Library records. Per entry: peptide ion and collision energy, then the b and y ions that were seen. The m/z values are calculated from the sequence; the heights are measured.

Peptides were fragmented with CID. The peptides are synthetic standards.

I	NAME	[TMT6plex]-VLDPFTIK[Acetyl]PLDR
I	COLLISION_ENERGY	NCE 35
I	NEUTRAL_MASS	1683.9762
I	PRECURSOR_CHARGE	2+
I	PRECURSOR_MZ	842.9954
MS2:
329.24 110 b1
442.32 90 b2
500.28 60 y4
557.35 949 b3
670.39 40 y5
783.47 20 y6
801.47 20 b5
884.52 30 y7
902.52 20 b6
1015.60 30 b7
1031.59 10 y8
1128.64 999 y9
1185.71 80 b8
1243.67 70 y10
1356.75 70 y11
1510.87 60 b11
//

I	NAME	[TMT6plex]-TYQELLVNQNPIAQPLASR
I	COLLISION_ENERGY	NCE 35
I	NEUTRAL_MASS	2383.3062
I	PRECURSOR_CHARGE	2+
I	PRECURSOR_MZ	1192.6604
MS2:
333.19 10 y3
494.28 120 b2
533.80 10 y10++
543.32 609 y5
622.34 190 b3
654.85 30 y12++
671.38 210 y6
704.39 10 y13++
742.42 350 y7
751.38 569 b4
817.47 20 y15++
855.50 60 y8
864.47 619 b5
946.02 20 y17++
952.56 729 y9
977.55 999 b6
1027.56 30 y18++
1066.60 310 y10
1076.62 849 b7
1194.66 10 y11
1308.70 819 y12
1318.72 250 b9
1407.77 559 y13
1432.76 509 b10
1520.85 360 y14
1529.82 30 b11
1633.94 180 y15
1642.90 140 b12
1713.94 170 b13
1762.98 120 y16
1842.00 300 b14
1891.04 50 y17
//

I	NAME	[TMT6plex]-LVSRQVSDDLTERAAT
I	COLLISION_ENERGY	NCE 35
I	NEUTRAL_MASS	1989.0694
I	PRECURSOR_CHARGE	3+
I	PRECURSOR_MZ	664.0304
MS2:
343.25 133 b1
407.26 31 b5++
418.24 61 y4
442.32 61 b2
500.31 10 b7++
529.35 51 b3
547.28 31 y5
557.82 591 b8++
589.29 10 y11++
615.34 999 b9++
648.33 71 y6
671.88 61 b10++
685.46 20 b4
722.40 102 b11++
761.42 367 y7
774.88 82 y14++
786.93 184 b12++
824.42 92 y15++
876.44 296 y8
900.49 10 b14++
936.01 10 b15++
991.47 41 y9
1078.50 51 y10
1177.57 10 y11
1305.63 20 y12
//

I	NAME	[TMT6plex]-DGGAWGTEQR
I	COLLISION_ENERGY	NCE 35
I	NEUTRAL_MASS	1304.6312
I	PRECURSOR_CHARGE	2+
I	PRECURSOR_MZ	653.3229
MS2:
303.18 639 y2
345.20 370 b1
402.22 60 b2
432.22 20 y3
459.24 110 b3
530.28 310 b4
533.27 20 y4
590.29 140 y5
716.36 310 b5
773.38 180 b6
776.37 140 y6
847.41 70 y7
874.43 200 b7
904.43 70 y8
961.45 689 y9
1003.47 999 b8
1131.53 210 b9
//

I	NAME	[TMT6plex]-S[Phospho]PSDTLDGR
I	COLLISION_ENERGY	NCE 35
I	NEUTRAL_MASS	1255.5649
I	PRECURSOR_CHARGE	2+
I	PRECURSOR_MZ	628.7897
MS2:
230.63 90 y4++
232.14 609 y2
347.17 30 y3
397.17 450 b1
460.25 20 y4
561.30 539 y5
581.25 70 b3
676.33 60 y6
696.28 370 b4
797.33 10 b5
860.41 999 y8
910.41 30 b6
1025.44 529 b7
1082.46 30 b8
//

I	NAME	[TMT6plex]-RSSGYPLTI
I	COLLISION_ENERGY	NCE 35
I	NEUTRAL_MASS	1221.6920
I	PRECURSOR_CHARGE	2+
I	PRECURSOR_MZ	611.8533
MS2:
233.15 110 y2
309.18 20 b4++
386.27 20 b1
390.71 130 b5++
439.24 589 b6++
443.29 130 y4
473.30 20 b2
495.78 759 b7++
546.31 999 b8++
560.34 20 b3
617.36 40 b4
780.42 509 b5
990.56 270 b7
1091.60 30 b8
//

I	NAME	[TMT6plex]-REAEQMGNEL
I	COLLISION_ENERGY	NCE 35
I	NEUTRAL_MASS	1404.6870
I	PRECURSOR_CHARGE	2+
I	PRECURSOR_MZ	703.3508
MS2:
386.27 30 b1
422.23 40 b5++
432.21 20 y4
487.75 50 b6++
515.31 40 b2
516.26 50 b7++
563.25 20 y5
573.28 330 b8++
586.35 30 b3
637.80 999 b9++
691.31 10 y6
715.39 70 b4
843.45 60 b5
974.49 40 b6
1031.51 40 b7
1145.56 40 b8
//

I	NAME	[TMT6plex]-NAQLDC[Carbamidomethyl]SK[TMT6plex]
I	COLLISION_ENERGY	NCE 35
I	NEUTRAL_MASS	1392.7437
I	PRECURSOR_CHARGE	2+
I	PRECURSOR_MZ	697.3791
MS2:
344.21 240 b1
376.28 130 y1
415.25 150 b2
463.31 100 y2
543.31 330 b3
623.34 999 y3
656.39 180 b4
738.37 220 y4
771.42 969 b5
851.45 240 y5
931.45 60 b6
979.51 140 y6
1018.48 70 b7
1050.55 200 y7
//

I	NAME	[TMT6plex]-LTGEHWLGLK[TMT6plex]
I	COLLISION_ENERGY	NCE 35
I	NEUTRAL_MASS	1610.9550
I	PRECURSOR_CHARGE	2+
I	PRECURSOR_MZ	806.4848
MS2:
343.25 190 b1
376.28 490 y1
384.22 20 b5++
444.30 150 b2
477.26 20 b6++
489.36 150 y2
491.81 30 y6++
501.32 100 b3
533.80 20 b7++
546.38 999 y3
562.31 80 b8++
584.84 20 y8++
618.85 10 b9++
630.37 749 b4
635.36 150 y9++
659.47 799 y4
767.42 639 b5
845.54 709 y5
953.50 509 b6
982.60 669 y6
1066.59 539 b7
1111.65 70 y7
1123.61 230 b8
1168.67 210 y8
1236.69 300 b9
1269.72 370 y9
//

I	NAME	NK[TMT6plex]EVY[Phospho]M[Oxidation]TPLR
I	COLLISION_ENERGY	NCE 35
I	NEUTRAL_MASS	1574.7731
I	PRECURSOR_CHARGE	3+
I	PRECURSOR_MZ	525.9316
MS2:
175.12 100 y1
193.13 10 y3++
236.66 190 b2++
288.20 20 y2
301.18 300 b3++
317.17 20 y5++
350.71 290 b4++
385.26 370 y3
438.69 70 y6++
472.31 999 b2
486.30 370 y4
488.22 979 y7++
545.75 60 b6++
552.74 170 y8++
596.27 120 b7++
601.35 859 b3
633.34 180 y5
644.80 20 b8++
700.42 120 b4
701.34 80 b9++
731.37 30 y9++
876.37 719 y6
943.45 20 b5
975.44 120 y7
//

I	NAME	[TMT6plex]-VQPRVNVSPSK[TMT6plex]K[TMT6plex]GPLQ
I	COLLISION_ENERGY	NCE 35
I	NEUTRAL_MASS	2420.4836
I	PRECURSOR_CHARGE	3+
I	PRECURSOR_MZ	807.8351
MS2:
329.24 60 b1
355.73 10 b4++
414.23 30 y4
457.30 110 b2
462.28 40 b6++
511.82 20 b7++
555.34 50 b8++
564.88 50 y6++
608.39 10 y7++
647.38 20 b10++
656.92 230 y8++
700.44 70 y9++
710.45 20 b4
749.97 999 y10++
771.49 80 y5
826.01 70 b11++
856.53 30 y12++
923.56 30 b6
934.58 20 y13++
983.10 200 y14++
1004.64 70 b12++
1022.63 30 b7
1033.15 40 b13++
1047.13 250 y15++
1081.67 30 b14++
1109.66 120 b8
1128.75 20 y6
1138.21 30 b15++
1215.78 10 y7
1293.75 20 b10
1312.84 60 y8
1399.87 30 y9
//

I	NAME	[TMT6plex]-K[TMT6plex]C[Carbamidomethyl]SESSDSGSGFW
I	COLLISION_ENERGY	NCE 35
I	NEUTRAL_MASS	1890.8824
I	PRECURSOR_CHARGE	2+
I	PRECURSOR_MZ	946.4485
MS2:
352.17 20 y2
569.30 30 b6++
587.43 60 b1
626.82 999 b7++
640.27 30 y6
670.33 90 b8++
698.84 180 b9++
742.36 290 b10++
747.46 30 b2
770.87 549 b11++
834.49 30 b3
844.40 909 b12++
929.36 10 y9
963.53 90 b4
1050.57 40 b5
1137.60 30 b6
1252.62 220 b7
1339.66 40 b8
1396.68 30 b9
1483.71 20 b10
1540.73 40 b11
//

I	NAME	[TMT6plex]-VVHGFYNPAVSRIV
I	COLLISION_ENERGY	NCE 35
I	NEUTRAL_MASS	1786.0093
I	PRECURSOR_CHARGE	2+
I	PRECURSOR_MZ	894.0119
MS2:
329.24 410 b1
371.23 30 y7++
387.27 10 y3
428.31 440 b2
474.30 90 y4
509.79 20 y9++
523.78 200 b7++
565.37 300 b3
572.31 160 b8++
573.37 50 y5
583.32 10 y10++
607.83 270 b9++
622.39 160 b4
644.41 30 y6
657.36 120 b10++
680.36 110 y12++
700.88 30 b11++
729.90 50 y13++
741.46 450 y7
769.46 220 b5
778.93 799 b12++
835.47 310 b13++
855.50 200 y8
932.52 150 b6
1018.57 320 y9
1046.56 400 b7
1143.61 20 b8
1165.64 220 y10
1214.65 90 b9
1222.66 999 y11
1313.72 140 b10
1359.72 869 y12
1400.75 10 b11
1458.79 509 y13
//